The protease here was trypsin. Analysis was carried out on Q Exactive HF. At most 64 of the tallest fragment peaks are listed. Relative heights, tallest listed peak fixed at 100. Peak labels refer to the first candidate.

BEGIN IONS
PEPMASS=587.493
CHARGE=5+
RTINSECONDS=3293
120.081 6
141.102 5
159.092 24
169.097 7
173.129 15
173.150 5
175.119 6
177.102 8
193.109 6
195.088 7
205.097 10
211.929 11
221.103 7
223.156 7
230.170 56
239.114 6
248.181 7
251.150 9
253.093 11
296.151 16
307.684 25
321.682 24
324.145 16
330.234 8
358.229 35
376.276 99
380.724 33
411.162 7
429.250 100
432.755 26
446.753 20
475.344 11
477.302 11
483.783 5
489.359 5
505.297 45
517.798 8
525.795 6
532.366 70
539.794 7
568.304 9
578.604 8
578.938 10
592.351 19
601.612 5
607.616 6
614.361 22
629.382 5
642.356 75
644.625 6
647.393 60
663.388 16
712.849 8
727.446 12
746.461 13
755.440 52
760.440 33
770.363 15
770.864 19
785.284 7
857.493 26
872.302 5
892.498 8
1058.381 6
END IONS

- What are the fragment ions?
  120.081 (immonium F), 159.092 (immonium W), 195.088 (internal HG), 221.103 (internal HT-H2O), 223.156 (internal HL-CO), 230.170 (tag ion), 239.114 (internal HT), 251.150 (internal HL), 253.093 (internal DH), 296.151 (internal HW-CO), 321.682 (b3(2+)), 324.145 (internal HW), 330.234 (a1), 358.229 (b1), 376.276 (y1), 411.162 (internal HGSE), 446.753 (b5(2+)), 475.344 (y2), 477.302 (a2), 483.783 (y7-H2O(2+)), 505.297 (b2), 532.366 (y3), 539.794 (b6(2+)), 568.304 (b7(2+)), 578.604 (b13(3+)), 578.938 (b13(3+) 13C), 607.616 (b14(3+)), 614.361 (a3), 629.382 (y4-H2O), 642.356 (b3), 647.393 (y4), 712.849 (b10(2+)), 727.446 (a4), 746.461 (y5), 755.440 (b4), 770.363 (b11(2+)), 770.864 (b11(2+) 13C), 892.498 (b5)

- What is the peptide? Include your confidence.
  [+229.1629]-QFHLHWGSSDDHGSEHTVDGVK[+229.1629] (99%)

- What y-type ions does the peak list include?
  y1, y2, y3, y4 and y5.

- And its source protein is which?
  Carbonic anhydrase 3 (Ca3, P16015), residues 92 to 113.

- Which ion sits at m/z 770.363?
  The ion b11(2+) gives the peak at m/z 770.363; it corresponds to the first 11 residues (QFHLHWGSSDD), charge 2+.